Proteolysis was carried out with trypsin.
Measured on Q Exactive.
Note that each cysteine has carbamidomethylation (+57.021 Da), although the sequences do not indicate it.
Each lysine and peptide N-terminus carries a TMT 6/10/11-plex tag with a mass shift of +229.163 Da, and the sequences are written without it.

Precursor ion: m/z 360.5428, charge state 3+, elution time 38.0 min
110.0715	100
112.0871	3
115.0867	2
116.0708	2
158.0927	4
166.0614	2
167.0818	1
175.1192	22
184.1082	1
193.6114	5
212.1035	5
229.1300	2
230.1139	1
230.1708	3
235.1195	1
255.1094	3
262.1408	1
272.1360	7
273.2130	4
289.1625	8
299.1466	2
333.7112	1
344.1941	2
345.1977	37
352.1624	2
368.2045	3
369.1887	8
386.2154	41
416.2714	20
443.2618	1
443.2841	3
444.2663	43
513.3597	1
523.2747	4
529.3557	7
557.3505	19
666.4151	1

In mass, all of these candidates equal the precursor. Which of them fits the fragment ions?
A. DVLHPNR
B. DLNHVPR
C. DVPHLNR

Option A.

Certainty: 99%
Fragment annotation:
175.12 y1+
289.16 y2+
386.22 y3+
193.61 y3++
523.27 y4+
262.14 y4++
345.20 b1+
444.27 b2+
557.35 b3+
158.09 y1-NH3+
272.14 y2-NH3+
368.20 y3-H2O+
369.19 y3-NH3+
416.27 a2+
529.36 a3+
184.11 internal-PN-CO
212.10 internal-PN
235.12 internal-HP
110.07 immonium H
112.09 immonium R-NH3
230.17 cleaved tag